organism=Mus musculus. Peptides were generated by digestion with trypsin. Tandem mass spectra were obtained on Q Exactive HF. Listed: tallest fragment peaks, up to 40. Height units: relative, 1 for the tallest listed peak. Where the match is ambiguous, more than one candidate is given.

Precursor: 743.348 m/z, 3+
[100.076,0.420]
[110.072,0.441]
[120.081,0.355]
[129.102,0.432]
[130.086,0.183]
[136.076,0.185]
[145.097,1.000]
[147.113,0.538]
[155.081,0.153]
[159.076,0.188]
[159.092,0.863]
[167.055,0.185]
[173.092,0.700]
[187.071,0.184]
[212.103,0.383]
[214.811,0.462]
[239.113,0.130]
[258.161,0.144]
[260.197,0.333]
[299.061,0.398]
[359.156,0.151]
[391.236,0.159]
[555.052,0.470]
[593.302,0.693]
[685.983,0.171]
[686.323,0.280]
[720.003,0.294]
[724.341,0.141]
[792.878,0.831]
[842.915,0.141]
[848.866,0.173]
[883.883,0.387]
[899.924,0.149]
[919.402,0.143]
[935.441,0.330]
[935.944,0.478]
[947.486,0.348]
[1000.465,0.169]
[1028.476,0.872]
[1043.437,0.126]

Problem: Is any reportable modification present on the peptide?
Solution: Nope.

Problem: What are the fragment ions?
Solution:
147.113  y1
260.197  y2
391.236  y3
947.486  y9
593.302  y11(2+)
724.341  y13(2+)
792.878  y14(2+)
899.924  y16(2+)
935.441  y17(2+)
1028.476  y19(2+)
685.983  y19(3+)
173.092  b2
359.156  b4
1043.437  b10
883.883  b17(2+)
919.402  b18(2+)
129.102  y1-H2O
130.086  y1-NH3
155.081  b2-H2O
212.103  b3-H2O
145.097  a2
159.076  int TG
187.071  int GE
239.113  int TH
110.072  imm. H
120.081  imm. F
686.323  y19(3+) 13C
935.944  y17(2+) 13C

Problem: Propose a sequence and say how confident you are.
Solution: ATGEADVHFDTHEDAVAAMLK
Probability: 99%